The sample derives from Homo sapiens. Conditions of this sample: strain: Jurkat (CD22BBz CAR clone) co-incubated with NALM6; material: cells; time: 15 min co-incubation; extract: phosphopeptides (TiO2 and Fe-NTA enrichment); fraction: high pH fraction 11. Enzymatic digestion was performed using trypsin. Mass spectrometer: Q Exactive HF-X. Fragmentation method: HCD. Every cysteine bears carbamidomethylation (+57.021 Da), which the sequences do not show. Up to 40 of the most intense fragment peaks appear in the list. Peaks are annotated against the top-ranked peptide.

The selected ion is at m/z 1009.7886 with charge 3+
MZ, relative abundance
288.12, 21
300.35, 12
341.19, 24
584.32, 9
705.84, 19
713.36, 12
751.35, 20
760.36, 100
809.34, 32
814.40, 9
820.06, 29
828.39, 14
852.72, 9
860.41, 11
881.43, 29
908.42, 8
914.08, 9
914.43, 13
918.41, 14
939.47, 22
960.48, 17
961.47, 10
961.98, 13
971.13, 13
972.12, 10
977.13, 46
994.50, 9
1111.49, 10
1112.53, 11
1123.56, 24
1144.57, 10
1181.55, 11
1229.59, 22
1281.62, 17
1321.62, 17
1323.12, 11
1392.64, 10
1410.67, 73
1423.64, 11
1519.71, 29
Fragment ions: y3 (341.19) | y5 (584.32) | y6 (713.36) | y7 (828.39) | y14++ (809.34) | b3 (288.12) | b9 (918.41) | b11 (1144.57) | b12 (1281.62) | b13 (1410.67) | b13++ (705.84) | b16++ (860.41) | y10-H3PO4 (1111.49) | y14-H3PO4 (1519.71) | y14-H3PO4++ (760.36) | y22-H3PO4++ (1229.59) | y24-H3PO4++ (1321.62) | b13-H2O (1392.64) | prec-H3PO4+++ (977.13)
Candidate peptides:
#1 TGEPSPPHDILHEPPDVVS[Phospho]DDEKDHGK, probability 0.90
Chemical formula: C126H192N35O50P; Monoisotopic mass: 3026.3295 Da; Precursor error: +4.8 ppm; Matched intensity: 62%; Bond coverage: 10 of 26; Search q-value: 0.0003; Species: Homo sapiens; Residues whose order the peaks leave open: T1-E3, P4-D9, P14-D16, V17-D20, K23-D24, H25-K27